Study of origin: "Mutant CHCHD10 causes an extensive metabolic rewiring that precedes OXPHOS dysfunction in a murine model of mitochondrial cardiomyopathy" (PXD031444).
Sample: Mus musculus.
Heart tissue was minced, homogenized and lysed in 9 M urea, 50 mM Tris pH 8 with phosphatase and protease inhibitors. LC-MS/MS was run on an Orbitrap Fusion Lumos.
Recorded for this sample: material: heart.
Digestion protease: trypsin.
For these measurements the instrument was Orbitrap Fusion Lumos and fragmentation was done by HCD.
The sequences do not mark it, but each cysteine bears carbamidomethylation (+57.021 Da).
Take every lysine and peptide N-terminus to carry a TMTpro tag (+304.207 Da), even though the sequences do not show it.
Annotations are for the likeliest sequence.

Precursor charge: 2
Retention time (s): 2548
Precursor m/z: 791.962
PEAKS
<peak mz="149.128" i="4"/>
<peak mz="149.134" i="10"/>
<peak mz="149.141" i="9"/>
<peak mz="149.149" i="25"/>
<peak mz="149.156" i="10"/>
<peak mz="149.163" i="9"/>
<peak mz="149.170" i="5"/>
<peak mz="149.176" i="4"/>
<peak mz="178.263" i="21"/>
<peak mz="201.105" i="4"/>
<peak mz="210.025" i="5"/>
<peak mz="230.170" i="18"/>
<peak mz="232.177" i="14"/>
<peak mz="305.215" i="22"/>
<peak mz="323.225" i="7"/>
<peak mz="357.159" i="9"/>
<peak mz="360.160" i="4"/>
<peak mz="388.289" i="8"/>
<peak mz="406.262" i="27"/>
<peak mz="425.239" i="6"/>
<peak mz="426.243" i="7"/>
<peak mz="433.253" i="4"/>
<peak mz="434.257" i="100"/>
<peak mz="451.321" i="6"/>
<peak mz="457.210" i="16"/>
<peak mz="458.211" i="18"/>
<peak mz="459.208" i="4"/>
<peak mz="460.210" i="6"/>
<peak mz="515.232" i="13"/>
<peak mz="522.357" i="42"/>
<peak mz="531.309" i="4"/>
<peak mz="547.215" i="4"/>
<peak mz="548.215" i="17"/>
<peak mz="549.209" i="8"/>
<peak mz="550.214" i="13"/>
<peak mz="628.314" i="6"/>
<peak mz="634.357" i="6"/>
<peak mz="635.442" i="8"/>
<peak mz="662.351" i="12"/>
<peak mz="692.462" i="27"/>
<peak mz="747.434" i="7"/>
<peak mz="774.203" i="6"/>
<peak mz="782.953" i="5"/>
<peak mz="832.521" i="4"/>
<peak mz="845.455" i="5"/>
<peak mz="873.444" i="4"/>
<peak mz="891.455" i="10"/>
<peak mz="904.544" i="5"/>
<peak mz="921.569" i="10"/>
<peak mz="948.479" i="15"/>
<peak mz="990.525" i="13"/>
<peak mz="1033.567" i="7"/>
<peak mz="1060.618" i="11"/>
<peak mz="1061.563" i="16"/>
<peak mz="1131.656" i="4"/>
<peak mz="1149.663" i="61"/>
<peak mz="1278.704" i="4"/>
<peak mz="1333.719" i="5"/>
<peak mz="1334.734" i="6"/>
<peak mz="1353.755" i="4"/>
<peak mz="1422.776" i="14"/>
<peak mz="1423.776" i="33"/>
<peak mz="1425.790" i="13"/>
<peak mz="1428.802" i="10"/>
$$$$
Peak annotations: 522.357 is y2, 635.442 is y3, 692.462 is y4, 921.569 is y6, 1149.663 is y8, 434.257 is b1, 531.309 is b2, 662.351 is b3, 891.455 is b5, 948.479 is b6, 1061.563 is b7, 747.434 is b8++, 904.544 is y6-NH3, 1131.656 is y8-H2O, 873.444 is b5-H2O, 406.262 is a1, 634.357 is a3, 1033.567 is a7, 782.953 is prec-H2O++, 357.159 is internal PMQ, 515.232 is internal PMQTG, 628.314 is internal PMQTGI, 305.215 is intact tag
What it could be:
1. EPMQTGIKA, probability 70%
2. EPMQTGLKA, probability 30%
Observed mass: 1581.909 Da